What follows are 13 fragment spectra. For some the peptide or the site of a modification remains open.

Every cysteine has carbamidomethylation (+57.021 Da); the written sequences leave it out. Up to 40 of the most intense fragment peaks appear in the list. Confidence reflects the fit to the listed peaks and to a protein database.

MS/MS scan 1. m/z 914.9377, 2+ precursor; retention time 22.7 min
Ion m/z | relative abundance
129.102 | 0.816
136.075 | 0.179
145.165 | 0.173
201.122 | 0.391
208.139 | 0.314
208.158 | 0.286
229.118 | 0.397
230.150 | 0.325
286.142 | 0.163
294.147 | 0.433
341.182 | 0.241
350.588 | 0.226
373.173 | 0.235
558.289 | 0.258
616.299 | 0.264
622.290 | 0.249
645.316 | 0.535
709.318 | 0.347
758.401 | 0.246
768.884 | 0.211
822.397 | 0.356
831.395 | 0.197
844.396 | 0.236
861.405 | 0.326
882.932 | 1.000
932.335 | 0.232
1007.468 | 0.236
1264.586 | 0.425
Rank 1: VEGSKDDLYLSAEQM[Oxidation]K - 99%
Mods: oxidation on M15; Explained intensity: 72%; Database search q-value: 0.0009; Order not shown by the fragments: V1-E2, K5-D6, D7-L8, A12-Q14, M15-K16
Labelled peaks: y1-18 129.10; imm(Y) 136.08; a2 201.12; b2 229.12; y2-64 230.15; b3 286.14; y2 294.15; b4 373.17; y5-64 558.29; b6 616.30; y5 622.29; y6-64 645.32; y6 709.32; y7-64 758.40; y7 822.40; b8 844.40; prec-64(2+) 882.93; b9 1007.47

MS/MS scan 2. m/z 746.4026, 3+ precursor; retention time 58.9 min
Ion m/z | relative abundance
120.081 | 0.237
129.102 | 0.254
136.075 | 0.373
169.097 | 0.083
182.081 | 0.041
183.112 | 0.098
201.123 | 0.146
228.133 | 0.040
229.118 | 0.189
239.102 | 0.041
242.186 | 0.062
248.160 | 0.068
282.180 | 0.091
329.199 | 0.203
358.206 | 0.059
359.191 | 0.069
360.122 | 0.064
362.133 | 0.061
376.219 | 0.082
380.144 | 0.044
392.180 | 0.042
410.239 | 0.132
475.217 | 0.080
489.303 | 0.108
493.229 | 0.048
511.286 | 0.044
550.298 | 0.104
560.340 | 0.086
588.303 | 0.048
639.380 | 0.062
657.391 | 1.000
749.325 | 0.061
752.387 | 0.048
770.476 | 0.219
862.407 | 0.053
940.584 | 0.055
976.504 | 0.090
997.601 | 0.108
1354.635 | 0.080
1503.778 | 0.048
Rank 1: LDYTLKPM[Oxidation]DFGGIIPALQTK - 99%
Mods: oxidation on M8; Explained intensity: 89%; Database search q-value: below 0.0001; Order not shown by the fragments: L1-D2, L5-K6, P7-F10, T19-K20
Labelled peaks: imm(F) 120.08; y1-18 129.10; imm(Y) 136.08; internal-PA 169.10; a2 201.12; internal-GGI 228.13; b2 229.12; internal-LK 242.19; y2 248.16; internal-IPA 282.18; y6(2+) 329.20; y3-18 358.21; y3-17 359.19; internal-PM[Oxidation]D 360.12; internal-DYT-18 362.13; y3 376.22; internal-DYT 380.14; b3 392.18; internal-PALQ 410.24; b4-18 475.22; y4 489.30; b4 493.23; internal-PALQT 511.29; y5 560.34; b5-18 588.30; y6-18 639.38; y6 657.39; y7 770.48; y9 940.58; y10 997.60; b12 1354.64; y14 1503.78

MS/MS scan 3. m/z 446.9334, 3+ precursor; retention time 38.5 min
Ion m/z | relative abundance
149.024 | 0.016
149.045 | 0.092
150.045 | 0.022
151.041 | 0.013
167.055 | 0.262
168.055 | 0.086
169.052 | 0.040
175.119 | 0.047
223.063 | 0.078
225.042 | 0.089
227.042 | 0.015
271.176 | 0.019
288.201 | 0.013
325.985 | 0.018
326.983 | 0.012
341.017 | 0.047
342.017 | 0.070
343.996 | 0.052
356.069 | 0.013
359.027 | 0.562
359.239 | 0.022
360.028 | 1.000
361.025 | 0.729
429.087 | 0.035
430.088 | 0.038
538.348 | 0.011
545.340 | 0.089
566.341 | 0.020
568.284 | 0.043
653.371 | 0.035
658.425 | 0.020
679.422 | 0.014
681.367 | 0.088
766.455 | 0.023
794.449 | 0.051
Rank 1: DQRPALLVSAIR - 90%
Mods: none; Explained intensity: 12%; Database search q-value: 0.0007; Order not shown by the fragments: D1-A5, V8-S9
Labelled peaks: y1 175.12; y2-17 271.18; y2 288.20; y3 359.24; y5 545.34; b5 568.28; a6 653.37; y6 658.43; b6 681.37; a7 766.46; b7 794.45

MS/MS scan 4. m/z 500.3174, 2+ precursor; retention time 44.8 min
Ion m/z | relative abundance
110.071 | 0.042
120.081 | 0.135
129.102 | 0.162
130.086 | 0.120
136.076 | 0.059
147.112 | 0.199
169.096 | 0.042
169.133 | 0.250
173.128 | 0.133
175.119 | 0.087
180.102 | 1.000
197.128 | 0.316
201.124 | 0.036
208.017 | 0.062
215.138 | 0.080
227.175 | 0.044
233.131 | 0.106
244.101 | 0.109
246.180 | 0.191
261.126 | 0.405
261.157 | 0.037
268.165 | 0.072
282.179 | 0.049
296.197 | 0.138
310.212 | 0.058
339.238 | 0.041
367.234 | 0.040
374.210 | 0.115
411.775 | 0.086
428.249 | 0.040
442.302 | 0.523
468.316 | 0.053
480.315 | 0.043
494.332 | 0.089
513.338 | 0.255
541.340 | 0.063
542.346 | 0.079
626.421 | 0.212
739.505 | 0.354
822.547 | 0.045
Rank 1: LM[Oxidation]LLAPVVK - 99%
Mods: oxidation on M2; Explained intensity: 60%; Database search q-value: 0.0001; Order not shown by the fragments: L1-M2, P6-V7
Labelled peaks: y1-18 129.10; y1-17 130.09; y1 147.11; internal-AP 169.10; b2-64 197.13; internal-LL 227.18; a2 233.13; y2 246.18; b2 261.13; internal-APV 268.17; internal-LAP 282.18; internal-PVV 296.20; b3-64 310.21; internal-APVV 367.23; b3 374.21; y4 442.30; prec-64(2+) 468.32; b5-64 494.33; y5 513.34; y6 626.42; y7 739.51; y8-64 822.55

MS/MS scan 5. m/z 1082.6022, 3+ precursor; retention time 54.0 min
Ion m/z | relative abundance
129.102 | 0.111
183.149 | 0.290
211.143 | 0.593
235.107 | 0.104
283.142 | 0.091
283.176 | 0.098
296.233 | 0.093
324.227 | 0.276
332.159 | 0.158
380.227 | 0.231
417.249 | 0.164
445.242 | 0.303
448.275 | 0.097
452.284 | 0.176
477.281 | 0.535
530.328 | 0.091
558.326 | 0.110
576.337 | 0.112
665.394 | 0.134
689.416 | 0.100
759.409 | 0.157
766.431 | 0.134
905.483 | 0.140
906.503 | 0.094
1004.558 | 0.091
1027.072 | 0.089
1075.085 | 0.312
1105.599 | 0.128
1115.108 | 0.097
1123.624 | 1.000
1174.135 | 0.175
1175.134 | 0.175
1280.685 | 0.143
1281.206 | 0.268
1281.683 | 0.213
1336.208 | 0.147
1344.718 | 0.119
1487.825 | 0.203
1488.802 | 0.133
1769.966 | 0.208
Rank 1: YAPLIQGGVTPPPGKPNAPTALTVSELGATSLK - 99%
Mods: none; Explained intensity: 80%; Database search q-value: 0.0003; Order not shown by the fragments: Y1-A2, G7-V9, P12-K15, P16-A18, P19-L22, S25-E26, G28-A29, T30-K33
Labelled peaks: y1-18 129.10; internal-PL-28 183.15; internal-PL 211.14; b2 235.11; internal-PGK 283.18; internal-PLI 324.23; b3 332.16; internal-PPGK 380.23; a4 417.25; b4 445.24; y4 448.28; internal-PLIQ 452.28; internal-PPPGK 477.28; a5 530.33; b5 558.33; y6 576.34; y7 689.42; y9 905.48; y10 1004.56; y22(2+) 1075.09; y11 1105.60; y23-17(2+) 1115.11; y23(2+) 1123.62; y24(2+) 1174.14; y27(2+) 1280.69; y28-17(2+) 1336.21; y28(2+) 1344.72; y15 1487.83; y18 1769.97

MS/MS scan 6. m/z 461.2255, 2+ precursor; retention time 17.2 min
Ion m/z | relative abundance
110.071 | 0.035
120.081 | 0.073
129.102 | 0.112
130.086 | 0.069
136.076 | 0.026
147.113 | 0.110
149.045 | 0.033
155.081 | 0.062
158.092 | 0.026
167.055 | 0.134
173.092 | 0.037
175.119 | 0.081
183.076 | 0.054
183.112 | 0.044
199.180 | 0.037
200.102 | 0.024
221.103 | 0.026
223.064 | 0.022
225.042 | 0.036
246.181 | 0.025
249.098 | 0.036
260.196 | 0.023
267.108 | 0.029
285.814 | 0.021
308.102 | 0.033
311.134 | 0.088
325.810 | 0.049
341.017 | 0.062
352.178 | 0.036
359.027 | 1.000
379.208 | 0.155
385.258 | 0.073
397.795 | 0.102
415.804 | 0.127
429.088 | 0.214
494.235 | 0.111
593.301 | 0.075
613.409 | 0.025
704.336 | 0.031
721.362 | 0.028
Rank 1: EAQVDGFR - 99%
Mods: none; Explained intensity: 24%; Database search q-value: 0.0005; Order not shown by the fragments: E1-A2, G6-F7
Labelled peaks: imm(F) 120.08; y1-17 158.09; a2 173.09; y1 175.12; b2-18 183.08; b3-18 311.13; y6-18(2+) 352.18; y3 379.21; y4 494.24; y5 593.30; y6-17 704.34; y6 721.36

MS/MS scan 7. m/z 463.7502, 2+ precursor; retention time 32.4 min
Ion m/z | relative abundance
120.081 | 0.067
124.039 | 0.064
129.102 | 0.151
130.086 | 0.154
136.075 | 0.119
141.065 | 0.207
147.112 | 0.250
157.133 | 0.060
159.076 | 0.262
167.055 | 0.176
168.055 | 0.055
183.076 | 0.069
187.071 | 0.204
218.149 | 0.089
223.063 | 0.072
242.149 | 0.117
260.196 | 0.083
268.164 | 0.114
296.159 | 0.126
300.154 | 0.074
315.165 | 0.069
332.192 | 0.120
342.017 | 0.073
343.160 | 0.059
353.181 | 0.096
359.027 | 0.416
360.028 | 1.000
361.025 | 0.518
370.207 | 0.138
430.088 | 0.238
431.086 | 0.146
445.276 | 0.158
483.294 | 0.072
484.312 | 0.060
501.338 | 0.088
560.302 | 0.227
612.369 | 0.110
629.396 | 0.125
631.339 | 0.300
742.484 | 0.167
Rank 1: [Gln->pyro-Glu]-QAIADINAK - 99%
Mods: cyclisation to pyroglutamate on the N-terminus; Explained intensity: 29%; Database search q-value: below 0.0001; Order not shown by the fragments: Q1-A2
Labelled peaks: y1-18 129.10; y1-17 130.09; y1 147.11; b2 183.08; y2 218.15; a3 268.16; b3 296.16; internal-IAD 300.15; y3-17 315.17; y3 332.19; internal-DIN 343.16; y4 445.28; y5 560.30; y6 631.34

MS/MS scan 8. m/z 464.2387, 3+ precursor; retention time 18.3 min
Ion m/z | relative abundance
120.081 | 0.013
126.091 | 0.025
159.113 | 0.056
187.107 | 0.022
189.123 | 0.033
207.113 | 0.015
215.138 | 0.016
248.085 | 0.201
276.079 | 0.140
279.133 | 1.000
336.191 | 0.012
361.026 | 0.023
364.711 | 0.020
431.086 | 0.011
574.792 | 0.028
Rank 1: LESFADAQTRPR - 60%
Labelled peaks: imm(F) 120.08; a2 215.14; y6(2+) 364.71; y10(2+) 574.79

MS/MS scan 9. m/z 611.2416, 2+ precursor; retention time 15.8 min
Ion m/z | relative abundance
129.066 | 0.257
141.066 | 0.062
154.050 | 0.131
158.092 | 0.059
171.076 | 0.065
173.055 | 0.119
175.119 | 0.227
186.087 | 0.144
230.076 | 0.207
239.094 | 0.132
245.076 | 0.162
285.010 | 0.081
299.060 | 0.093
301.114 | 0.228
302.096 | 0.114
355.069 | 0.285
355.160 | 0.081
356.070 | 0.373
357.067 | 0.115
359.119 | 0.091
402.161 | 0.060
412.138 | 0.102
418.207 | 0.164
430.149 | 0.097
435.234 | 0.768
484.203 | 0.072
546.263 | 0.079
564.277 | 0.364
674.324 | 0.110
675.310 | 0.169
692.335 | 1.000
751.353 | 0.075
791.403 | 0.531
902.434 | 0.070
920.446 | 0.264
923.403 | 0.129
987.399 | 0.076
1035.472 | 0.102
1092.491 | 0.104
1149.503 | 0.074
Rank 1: SM[Oxidation]GDYGCM[Oxidation]LR - 90%
Mods: oxidation on M2 and oxidation on M8; Explained intensity: 21%; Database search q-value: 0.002; Order not shown by the fragments: S1-M2, G3-C7, M8-L9
Labelled peaks: y1-17 158.09; b2-64 171.08; y1 175.12; y3-17 418.21; y3 435.23; y6-64 751.35; y8-64 923.40; y8 987.40

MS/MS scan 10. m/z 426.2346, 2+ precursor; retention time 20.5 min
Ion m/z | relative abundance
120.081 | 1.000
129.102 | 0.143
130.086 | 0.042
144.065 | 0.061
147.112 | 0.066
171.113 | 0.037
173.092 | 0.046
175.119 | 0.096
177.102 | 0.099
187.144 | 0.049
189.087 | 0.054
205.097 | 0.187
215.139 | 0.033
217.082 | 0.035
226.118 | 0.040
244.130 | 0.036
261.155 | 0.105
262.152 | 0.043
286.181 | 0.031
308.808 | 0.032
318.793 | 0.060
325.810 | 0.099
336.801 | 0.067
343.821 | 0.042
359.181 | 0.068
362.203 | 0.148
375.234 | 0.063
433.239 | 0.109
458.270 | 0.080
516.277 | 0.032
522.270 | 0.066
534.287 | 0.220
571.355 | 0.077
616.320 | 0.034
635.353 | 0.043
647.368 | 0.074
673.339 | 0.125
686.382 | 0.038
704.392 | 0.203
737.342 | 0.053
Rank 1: FGLTATNK - 99%
Mods: none; Explained intensity: 68%; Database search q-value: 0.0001; Order not shown by the fragments: none
Labelled peaks: imm(F) 120.08; y1-18 129.10; y1-17 130.09; y1 147.11; internal-GL 171.11; internal-TA 173.09; a2 177.10; internal-LT-28 187.14; b2 205.10; internal-LT 215.14; y2-17 244.13; y2 261.16; y3 362.20; y4 433.24; y5-18 516.28; y5 534.29; y6 647.37; y7-18 686.38; y7 704.39

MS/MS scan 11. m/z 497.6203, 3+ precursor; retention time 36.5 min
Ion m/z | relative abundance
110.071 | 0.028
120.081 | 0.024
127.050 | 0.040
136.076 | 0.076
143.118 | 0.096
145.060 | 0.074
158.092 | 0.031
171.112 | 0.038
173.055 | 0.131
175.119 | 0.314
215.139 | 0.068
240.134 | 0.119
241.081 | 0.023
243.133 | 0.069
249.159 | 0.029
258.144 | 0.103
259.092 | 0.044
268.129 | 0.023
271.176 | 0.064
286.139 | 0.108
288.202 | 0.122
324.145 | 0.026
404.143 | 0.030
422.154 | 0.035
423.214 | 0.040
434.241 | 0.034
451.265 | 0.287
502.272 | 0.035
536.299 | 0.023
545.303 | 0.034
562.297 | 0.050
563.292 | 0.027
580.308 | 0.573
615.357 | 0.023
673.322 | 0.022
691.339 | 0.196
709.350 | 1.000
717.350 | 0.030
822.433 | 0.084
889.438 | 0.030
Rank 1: LGQHLVEVLQQAR - 90%
Mods: none; Explained intensity: 15%; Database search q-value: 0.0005; Order not shown by the fragments: L1-G2, Q3-V8, Q10-A12
Labelled peaks: imm(H) 110.07; a2 143.12; y1-17 158.09; b2 171.11; y1 175.12; a3 271.18; y4 502.27; y5 615.36

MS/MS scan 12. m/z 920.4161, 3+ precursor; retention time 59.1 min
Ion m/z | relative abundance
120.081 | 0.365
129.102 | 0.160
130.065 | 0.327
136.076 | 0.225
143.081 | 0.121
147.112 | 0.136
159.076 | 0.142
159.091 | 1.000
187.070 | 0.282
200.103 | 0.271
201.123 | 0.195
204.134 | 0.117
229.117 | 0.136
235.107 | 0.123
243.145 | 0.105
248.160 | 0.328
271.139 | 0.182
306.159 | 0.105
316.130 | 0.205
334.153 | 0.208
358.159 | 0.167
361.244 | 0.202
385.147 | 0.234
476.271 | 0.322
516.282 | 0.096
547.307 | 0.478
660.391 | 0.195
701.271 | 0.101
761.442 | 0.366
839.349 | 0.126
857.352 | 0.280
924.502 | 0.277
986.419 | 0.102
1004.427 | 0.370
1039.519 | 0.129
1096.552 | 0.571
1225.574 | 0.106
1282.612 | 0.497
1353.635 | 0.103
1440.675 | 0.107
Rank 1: AAGAADDEGVFWESAGEGDYTIADITK - 99%
Mods: none; Explained intensity: 89%; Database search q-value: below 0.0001; Order not shown by the fragments: A5-E8, G9-V10, W12-E13
Labelled peaks: imm(F) 120.08; y1-18 129.10; imm(Y) 136.08; b2 143.08; y1 147.11; internal-SA 159.08; imm(W) 159.09; internal-AD 187.07; b3 200.10; internal-DI-28 201.12; internal-DI 229.12; a4 243.15; y2 248.16; b4 271.14; internal-FW-28 306.16; internal-WE 316.13; internal-FW 334.15; y3 361.24; y4 476.27; y5 547.31; y6 660.39; b8 701.27; y7 761.44; b10-18 839.35; b10 857.35; y8 924.50; b11-18 986.42; b11 1004.43; y9 1039.52; y10 1096.55; y11 1225.57; y12 1282.61; y13 1353.64; y14 1440.68

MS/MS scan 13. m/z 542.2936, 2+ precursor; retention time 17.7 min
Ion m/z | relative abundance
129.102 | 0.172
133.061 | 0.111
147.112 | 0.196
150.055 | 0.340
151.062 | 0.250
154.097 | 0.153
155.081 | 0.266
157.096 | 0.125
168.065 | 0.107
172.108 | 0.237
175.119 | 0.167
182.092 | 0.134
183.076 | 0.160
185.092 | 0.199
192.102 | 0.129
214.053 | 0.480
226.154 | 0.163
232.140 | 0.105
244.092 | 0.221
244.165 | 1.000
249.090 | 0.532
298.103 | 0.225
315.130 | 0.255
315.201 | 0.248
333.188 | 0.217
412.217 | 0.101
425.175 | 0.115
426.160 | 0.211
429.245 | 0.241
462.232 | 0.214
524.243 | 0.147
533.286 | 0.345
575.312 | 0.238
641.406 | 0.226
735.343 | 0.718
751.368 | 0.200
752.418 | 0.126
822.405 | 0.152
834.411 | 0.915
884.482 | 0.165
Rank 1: QADQVLNAPK - 99%
Mods: none; Explained intensity: 45%; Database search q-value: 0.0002; Order not shown by the fragments: Q1-A2, Q4-L6
Labelled peaks: y1-18 129.10; y1 147.11; a2 172.11; b2-18 182.09; b2-17 183.08; y2-18 226.15; internal-DQ 244.09; y2 244.17; b3-17 298.10; b3 315.13; y3 315.20; y4-17 412.22; b4-18 425.18; b4-17 426.16; y4 429.25; b5-18 524.24; prec-18(2+) 533.29; b7-18 751.37; b8-18 822.41; y8 884.48

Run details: Peptides were produced with trypsin as the protease. The mass spectrometer used was Q Exactive, with HCD as the fragmentation method.